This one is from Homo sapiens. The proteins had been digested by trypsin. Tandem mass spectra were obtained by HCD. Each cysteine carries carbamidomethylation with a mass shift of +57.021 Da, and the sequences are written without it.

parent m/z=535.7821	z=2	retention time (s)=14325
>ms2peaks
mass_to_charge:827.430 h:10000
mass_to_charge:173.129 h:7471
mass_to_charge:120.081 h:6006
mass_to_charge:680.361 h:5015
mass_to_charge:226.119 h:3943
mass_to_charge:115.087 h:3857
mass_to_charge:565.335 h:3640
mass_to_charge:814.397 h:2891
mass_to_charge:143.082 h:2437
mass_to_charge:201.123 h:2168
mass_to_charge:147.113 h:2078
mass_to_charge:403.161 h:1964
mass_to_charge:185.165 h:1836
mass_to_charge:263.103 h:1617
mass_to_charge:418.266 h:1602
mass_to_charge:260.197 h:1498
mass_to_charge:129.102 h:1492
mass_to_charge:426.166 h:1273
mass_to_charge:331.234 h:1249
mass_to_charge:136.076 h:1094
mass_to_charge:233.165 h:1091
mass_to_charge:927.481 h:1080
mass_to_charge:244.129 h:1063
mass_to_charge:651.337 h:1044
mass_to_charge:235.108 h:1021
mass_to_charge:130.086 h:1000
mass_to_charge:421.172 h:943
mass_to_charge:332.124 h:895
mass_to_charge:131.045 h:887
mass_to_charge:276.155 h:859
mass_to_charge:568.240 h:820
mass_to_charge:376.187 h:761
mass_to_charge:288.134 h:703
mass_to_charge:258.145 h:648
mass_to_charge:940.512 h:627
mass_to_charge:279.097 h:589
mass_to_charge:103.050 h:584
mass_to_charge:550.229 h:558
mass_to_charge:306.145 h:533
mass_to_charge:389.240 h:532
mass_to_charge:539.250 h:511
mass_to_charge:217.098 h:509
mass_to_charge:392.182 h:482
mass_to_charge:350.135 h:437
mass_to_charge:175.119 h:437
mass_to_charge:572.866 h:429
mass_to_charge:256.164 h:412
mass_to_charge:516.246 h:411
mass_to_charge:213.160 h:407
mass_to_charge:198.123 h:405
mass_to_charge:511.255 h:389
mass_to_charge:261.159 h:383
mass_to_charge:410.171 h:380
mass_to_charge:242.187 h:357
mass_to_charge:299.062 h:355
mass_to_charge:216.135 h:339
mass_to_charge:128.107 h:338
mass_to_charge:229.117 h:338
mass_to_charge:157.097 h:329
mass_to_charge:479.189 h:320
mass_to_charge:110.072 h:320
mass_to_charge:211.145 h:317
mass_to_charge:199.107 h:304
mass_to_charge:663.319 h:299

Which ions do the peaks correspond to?
a1 (103.05) | imm F (120.08) | y1-H2O (129.10) | y1-NH3 (130.09) | b1 (131.05) | y1 (147.11) | y4-NH3++ (201.12) | a2 (216.14) | internal FS-H2O (217.10) | b2-H2O (226.12) | internal IF-CO (233.17) | internal FS (235.11) | y2-H2O (242.19) | b2 (244.13) | y2 (260.20) | internal IF (261.16) | internal FD (263.10) | internal FSA-H2O (288.13) | internal FSA (306.15) | y3 (331.23) | internal DFS-H2O (332.12) | internal DFS (350.14) | internal IFD (376.19) | internal FDF (410.17) | y4 (418.27) | internal DFSA (421.17) | y5 (565.34) | y6 (680.36) | y7 (827.43) | y8 (940.51)

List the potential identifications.
(carb)-SIFDFSALK
Certainty: 99%

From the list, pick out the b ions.
b1 and b2.

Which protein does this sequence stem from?
Phosphoglucomutase-1 (PGM1, P36871), residues 201 to 209.

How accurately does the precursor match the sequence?
From the calculated m/z, 535.7795, an error of +4.9 ppm follows.